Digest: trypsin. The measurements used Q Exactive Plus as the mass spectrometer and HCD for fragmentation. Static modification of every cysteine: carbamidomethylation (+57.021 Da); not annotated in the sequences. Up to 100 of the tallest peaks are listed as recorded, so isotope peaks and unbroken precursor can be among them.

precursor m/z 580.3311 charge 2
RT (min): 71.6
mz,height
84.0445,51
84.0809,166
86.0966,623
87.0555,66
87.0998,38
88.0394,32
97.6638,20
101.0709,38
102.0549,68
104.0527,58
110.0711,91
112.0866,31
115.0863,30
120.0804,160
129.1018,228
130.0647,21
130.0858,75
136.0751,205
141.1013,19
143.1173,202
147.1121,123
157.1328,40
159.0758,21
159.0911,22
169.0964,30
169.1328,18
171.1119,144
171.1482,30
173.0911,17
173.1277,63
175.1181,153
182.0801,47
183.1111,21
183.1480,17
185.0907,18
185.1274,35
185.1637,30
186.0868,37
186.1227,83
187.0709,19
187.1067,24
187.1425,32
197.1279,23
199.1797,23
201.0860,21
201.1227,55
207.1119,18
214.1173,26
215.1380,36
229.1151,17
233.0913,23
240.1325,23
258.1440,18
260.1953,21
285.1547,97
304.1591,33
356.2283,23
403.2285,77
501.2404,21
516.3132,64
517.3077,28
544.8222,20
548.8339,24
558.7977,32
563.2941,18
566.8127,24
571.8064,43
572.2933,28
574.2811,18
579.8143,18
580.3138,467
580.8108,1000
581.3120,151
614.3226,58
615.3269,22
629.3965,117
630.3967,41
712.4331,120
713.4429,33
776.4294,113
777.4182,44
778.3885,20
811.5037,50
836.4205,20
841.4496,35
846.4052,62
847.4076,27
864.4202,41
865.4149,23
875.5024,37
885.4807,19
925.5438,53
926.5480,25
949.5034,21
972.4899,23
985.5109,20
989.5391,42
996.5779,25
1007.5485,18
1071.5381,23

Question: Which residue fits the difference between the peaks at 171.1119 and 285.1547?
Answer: Taking the difference yields 114.0428, in agreement with asparagine (N), residue mass 114.0429.

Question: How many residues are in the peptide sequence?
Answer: It has 10 residues.

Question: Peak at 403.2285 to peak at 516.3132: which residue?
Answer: The residue matching the gap of 113.0847 is leucine or isoleucine (L/I), residue mass 113.0841.

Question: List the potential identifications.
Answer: VANVM[+15.9949]LIVER (prob. 99%)

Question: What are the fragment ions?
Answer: imm(L/I) at 86.0966 | a2 at 143.1173 | y1 at 175.1181 | b2 at 171.1119 | y6-CH4SO at 712.4331 | y5 at 629.3965 | y6 at 776.4294 | b3 at 285.1547 | y3 at 403.2285 | imm(E) at 102.0549 | imm(N) at 87.0555 | y4 at 516.3132 | imm(M) at 104.0527 | y8-CH4SO at 925.5438 | imm(E-H2O) at 84.0445 | y7-CH4SO at 811.5037 | y8 at 989.5391 | y5 iso1 at 630.3967 | imm(L/I) iso1 at 87.0998 | y7 at 875.5024 | y2 at 304.1591 | y6-CH4SO iso1 at 713.4429 | imm(R-NH3) at 112.0866 | y9-CH4SO at 996.5779 | y8-CH4SO iso1 at 926.5480

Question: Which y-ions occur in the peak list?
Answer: y1, y2, y3, y4, y5, y6, y7 and y8.

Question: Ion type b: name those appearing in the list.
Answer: b2 and b3.

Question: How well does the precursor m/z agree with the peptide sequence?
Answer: The expected m/z is 580.3288, making the error +3.9 ppm.

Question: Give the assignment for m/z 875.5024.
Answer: The ion y7 accounts for m/z 875.5024: the last 7 residues (VMLIVER), charge 1+.